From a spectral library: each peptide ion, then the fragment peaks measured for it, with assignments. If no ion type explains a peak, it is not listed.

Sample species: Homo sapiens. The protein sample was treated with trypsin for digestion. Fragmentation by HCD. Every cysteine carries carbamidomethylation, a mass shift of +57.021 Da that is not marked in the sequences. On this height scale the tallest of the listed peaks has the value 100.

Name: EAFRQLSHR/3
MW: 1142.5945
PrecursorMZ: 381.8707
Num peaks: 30
101.071 15 Imm-Q
102.055 38 a1
110.071 42 Imm-H
112.087 11 Imm-R-NH3
120.081 100 Imm-F
156.592 10 y2²⁺
158.092 8 y1-NH3
173.091 13 a2
175.119 65 y1
183.076 10 b2-H2O
183.112 45 int(LS-H2O)
200.108 8 y3²⁺
201.123 28 int(LS)
225.097 16 int(SH)
304.175 7 int(FR)
312.178 32 y2
390.215 21 y6-NH3²⁺
398.729 17 y6²⁺
399.208 83 y3
432.233 17 int(FRQ)
463.750 24 y7-NH3²⁺
472.263 37 y7²⁺
486.245 71 b4-H2O
499.267 7 y8-NH3²⁺
503.271 30 int(AFRQ)
507.782 25 y8²⁺
512.293 17 y4
614.303 47 b5-H2O
623.325 10 y5-NH3
640.351 6 y5
Estimated probability: 0.99

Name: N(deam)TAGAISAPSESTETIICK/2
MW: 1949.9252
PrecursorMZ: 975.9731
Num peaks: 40
101.072 7 int(AG-CO)
129.066 7 int(AG)
189.088 11 a2
199.072 13 b2-H2O
200.104 15 int(AGA)
217.083 12 b2
242.151 8 int(GAI)
270.110 17 b3-H2O
288.120 8 b3
296.126 14 int(PSE-H2O)
307.145 39 y2
313.189 9 int(AGAI)
314.136 20 int(PSE)
327.131 18 b4-H2O
329.183 7 int(GAIS)
345.142 24 b4
388.185 23 a5
398.169 55 b5-H2O
401.169 11 int(PSES)
416.179 79 b5
420.229 22 y3
501.269 12 a6
511.253 10 b6-H2O
529.264 9 b6
533.315 14 y4
631.260 15 int(PSESTE)
632.811 7 y11²⁺
633.315 7 y11²⁺+i
634.363 33 y5
669.325 12 b8-H2O
763.406 9 y6
864.457 10 y7
951.485 15 y8
1080.536 6 y9
1167.561 9 y10
1246.601 7 y11-H2O
1264.615 100 y11
1335.650 23 y12
1422.686 25 y13
1535.766 10 y14
Estimated probability: 0.99

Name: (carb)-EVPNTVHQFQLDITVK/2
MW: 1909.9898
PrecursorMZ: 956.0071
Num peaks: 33
102.056 9 Imm-E
110.072 12 Imm-H
129.103 30 y1-H2O
130.087 27 y1-NH3
145.061 10 a1
147.113 51 y1
173.056 100 b1
173.129 14 int(TV-CO)
201.124 19 int(TV)
212.104 27 int(PN)
229.120 7 int(LD)
246.182 37 y2
266.126 15 int(HQ)
272.126 15 b2
295.142 29 int(PNT-H2O)
313.152 53 int(PNT)
347.230 43 y3
412.221 11 int(VPNT)
460.315 29 y4
549.281 20 int(PNTVH)
575.342 10 y5
614.839 9 y10²⁺
677.344 13 int(PNTVHQ)
811.447 9 y14-H2O²⁺
811.937 11 y14-NH3²⁺
816.479 7 y7
820.448 50 y14²⁺
963.557 25 y8
1074.580 6 y9-NH3
1091.614 21 y9
1095.532 9 b9
1228.674 45 y10
1451.697 8 b12
Estimated probability: 0.99